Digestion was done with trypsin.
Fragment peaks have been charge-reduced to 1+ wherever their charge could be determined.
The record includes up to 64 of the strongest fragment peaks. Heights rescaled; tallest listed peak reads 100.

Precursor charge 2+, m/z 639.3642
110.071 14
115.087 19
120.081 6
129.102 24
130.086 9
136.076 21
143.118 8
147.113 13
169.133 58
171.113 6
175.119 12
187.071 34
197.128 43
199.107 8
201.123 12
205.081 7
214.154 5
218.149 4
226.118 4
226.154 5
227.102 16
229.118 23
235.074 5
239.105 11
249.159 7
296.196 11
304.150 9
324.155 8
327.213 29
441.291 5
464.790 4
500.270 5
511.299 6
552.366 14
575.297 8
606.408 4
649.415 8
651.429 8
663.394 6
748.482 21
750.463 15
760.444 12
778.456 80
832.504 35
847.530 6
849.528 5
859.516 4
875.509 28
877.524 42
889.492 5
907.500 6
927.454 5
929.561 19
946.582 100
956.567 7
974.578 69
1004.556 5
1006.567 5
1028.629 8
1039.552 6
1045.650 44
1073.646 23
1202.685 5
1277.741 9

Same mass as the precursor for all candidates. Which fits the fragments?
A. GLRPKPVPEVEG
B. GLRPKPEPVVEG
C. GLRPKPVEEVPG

The answer is B. Match counts for b and y ions: 10 for A, 12 for B and 8 for C.

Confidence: 0.99
Identified fragments: 143.118 (a2), 171.113 (b2), 187.071 (y2-18), 205.081 (y2), 296.196 (internal PVV), 304.150 (y3), 324.155 (internal PEP), 327.213 (b3), 500.270 (y5), 552.366 (b5), 649.415 (b6), 750.463 (a7), 760.444 (b7-18), 778.456 (b7), 875.509 (b8), 946.582 (a9), 956.567 (b9-18), 974.578 (b9), 1045.650 (a10), 1073.646 (b10), 1202.685 (b11)